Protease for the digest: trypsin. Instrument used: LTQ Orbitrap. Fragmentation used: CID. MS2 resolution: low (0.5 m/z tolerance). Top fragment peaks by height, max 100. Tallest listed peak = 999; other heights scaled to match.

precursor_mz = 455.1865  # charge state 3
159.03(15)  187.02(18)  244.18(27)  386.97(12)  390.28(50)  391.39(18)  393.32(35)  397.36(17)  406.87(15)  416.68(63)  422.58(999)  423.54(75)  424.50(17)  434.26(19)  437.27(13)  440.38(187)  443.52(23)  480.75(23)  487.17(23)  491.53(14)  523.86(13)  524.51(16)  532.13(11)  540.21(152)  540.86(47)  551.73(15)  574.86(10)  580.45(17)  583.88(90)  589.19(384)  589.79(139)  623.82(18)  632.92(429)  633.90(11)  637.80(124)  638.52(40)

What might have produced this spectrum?
VSMS[Phospho]PKS[Phospho]PQSR 98%

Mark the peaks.
393.32 y9(3+)
422.58 precursor-H3PO4(3+)
440.38 y7(2+)
487.17 y4
540.21 y9-H3PO4(2+)
583.88 y10-H3PO4(2+)
589.19 y9(2+)
632.92 y10(2+)

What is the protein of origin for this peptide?
Structural maintenance of chromosomes protein 1B (Smc1b, Q920F6), residues 1238 to 1248.

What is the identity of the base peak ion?
Peak m/z 422.58 -> precursor-H3PO4(3+): the whole peptide after loss of phosphoric acid.

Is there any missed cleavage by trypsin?
It contains 1, located after K6.

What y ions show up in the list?
y4, y7, y9 and y10.